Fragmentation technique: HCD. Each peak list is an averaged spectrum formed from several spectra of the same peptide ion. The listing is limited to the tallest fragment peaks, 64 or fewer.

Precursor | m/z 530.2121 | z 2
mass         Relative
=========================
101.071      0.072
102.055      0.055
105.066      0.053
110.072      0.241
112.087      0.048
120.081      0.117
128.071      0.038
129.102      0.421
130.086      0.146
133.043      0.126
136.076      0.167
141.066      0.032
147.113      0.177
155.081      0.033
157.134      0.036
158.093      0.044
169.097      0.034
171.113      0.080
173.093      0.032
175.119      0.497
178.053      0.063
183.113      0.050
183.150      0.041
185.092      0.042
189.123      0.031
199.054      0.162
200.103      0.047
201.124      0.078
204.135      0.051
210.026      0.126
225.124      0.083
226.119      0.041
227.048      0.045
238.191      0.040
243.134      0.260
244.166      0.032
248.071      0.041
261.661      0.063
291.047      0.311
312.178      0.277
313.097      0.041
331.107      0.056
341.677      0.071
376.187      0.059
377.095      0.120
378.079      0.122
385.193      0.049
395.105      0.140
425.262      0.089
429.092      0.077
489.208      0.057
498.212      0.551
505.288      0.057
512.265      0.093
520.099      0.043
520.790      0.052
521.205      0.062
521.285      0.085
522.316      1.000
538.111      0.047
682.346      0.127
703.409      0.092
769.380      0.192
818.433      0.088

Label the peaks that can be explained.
[(175.119, "y1 +R"), (312.178, "y2 +H"), (425.262, "y3 +L"), (522.316, "y4 +P"), (261.661, "y4^2"), (682.346, "y5 +C[+57.0215]"), (341.677, "y5^2"), (769.380, "y6 +S"), (385.193, "y6^2"), (291.047, "b2 +C[+39.9949]M[+15.9949]"), (378.079, "b3 +S"), (538.111, "b4 +C[+57.0215]"), (158.093, "y1-NH3"), (505.288, "y4-NH3"), (376.187, "y6-H2O^2"), (227.048, "b2-CH4SO"), (520.099, "b4-H2O"), (498.212, "parent-CH4SO^2"), (521.205, "parent-H2O^2"), (248.071, "int. SC[+57.0215]"), (377.095, "int. M[+15.9949]SC[+57.0215]-H2O"), (395.105, "int. M[+15.9949]SC[+57.0215]"), (110.072, "immonium H"), (112.087, "immonium R-NH3"), (133.043, "immonium C(cam)")]

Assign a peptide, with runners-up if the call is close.
1. C[+39.9949]M[+15.9949]SC[+57.0215]PLHR (confidence 99%)

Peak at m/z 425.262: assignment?
The ion observed at m/z 425.262 is y3. It represents the last 3 residues (LHR), charge 1+.

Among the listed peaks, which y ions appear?
y1, y2, y3, y4, y5 and y6.

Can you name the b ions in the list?
b2, b3 and b4.